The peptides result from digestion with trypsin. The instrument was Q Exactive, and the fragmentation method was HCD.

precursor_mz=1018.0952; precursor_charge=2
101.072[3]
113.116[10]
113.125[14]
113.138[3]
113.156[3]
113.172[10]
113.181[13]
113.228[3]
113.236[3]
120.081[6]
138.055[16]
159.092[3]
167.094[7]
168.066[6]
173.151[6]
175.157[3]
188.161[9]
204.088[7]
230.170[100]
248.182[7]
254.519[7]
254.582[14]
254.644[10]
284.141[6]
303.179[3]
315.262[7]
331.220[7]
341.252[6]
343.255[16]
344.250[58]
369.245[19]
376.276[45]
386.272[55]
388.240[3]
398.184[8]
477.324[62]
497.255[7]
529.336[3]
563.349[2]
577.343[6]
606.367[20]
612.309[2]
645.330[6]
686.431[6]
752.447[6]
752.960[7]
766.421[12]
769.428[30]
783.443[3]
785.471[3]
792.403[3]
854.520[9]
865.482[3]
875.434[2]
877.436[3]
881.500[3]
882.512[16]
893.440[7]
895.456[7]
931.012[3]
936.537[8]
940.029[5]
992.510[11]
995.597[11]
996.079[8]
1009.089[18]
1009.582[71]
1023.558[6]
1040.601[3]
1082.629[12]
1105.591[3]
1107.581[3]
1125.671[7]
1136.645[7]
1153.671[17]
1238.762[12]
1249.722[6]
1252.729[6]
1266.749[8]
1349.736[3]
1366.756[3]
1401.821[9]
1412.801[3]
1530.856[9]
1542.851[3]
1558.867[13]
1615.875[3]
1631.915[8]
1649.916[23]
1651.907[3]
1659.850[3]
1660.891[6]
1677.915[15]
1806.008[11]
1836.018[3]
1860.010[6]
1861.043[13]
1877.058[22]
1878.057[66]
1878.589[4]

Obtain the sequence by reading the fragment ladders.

From precursor m/z 1018.0952 and charge 2+, the neutral mass comes to 2034.176 Da.

y ladder from the C-terminus, baseline water + proton = 19.018:
y1 376.276: +357.258 = K(+229.16)
y2 477.324: +101.048 = T
y3 606.367: +129.043 = E
y4 769.428: +163.061 = Y
y6 995.597: +226.169 = tentatively L/I + L/I
y7 1082.629: +87.032 = S
y9 1252.729: +170.100 = possibly A + V, or G + L/I (order not shown)
y10 1366.756: +114.027 = N
From the final y ion to the full peptide (MH+): 668.43 = a gap, not read here

b fragments, read from the N-terminus, starting with one proton (1.007):
b1 386.272: +385.265 = R with the terminal +229.16
b 783.443: +397.171 = a gap, not read here
b 882.512: +99.069 = V
b 1040.601: +158.089 = possibly A + S, or G + T (order not shown)
b 1153.671: +113.070 = L/I
b 1266.749: +113.078 = L/I
b 1558.867: +292.118 = possibly E + Y (order not shown)
From: last b ion; to: whole peptide (MH+ - H2O); difference: 458.31 = possibly K(+229.16) + T (order not shown)

From b 386.272, y 1366.756 and the neutral mass: 283.16 = a gap, not read here
From b 882.512, y 1082.629 and the neutral mass: 71.05 = A

The steps fix [TMT6plex]-R(283.16 Da)NVASLLYETK[TMT6plex], where a mass stands for residues that they leave open. Any L could be I.

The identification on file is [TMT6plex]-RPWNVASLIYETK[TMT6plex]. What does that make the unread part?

283.16 Da is PW, whose residues add up to 283.132.
Whole peptide: calculated 2034.167 Da, measured 2034.176.

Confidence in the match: high, 99%
Peaks accounted for: immonium W = 159.092 | whole tag = 230.170 | int PW = 284.141 | y1 = 376.276 | b1 = 386.272 | int PWN = 398.184 | y2 = 477.324 | int PWNV = 497.255 | b8^2 = 577.343 | y3 = 606.367 | b4-NH3 = 766.421 | y4 = 769.428 | b4 = 783.443 | a5 = 854.520 | b5-NH3 = 865.482 | b5 = 882.512 | b6-NH3 = 936.537 | y6 = 995.597 | precursor-H2O^2 = 1009.089 | precursor-NH3^2 = 1009.582 | b7-NH3 = 1023.558 | b7 = 1040.601 | y7 = 1082.629 | a8 = 1125.671 | b8-NH3 = 1136.645 | b8 = 1153.671 | a9 = 1238.762 | b9-NH3 = 1249.722 | y9 = 1252.729 | b9 = 1266.749 | y10-NH3 = 1349.736 | y10 = 1366.756 | b10-NH3 = 1412.801 | a11 = 1530.856 | b11 = 1558.867 | y12-H2O = 1631.915 | y12 = 1649.916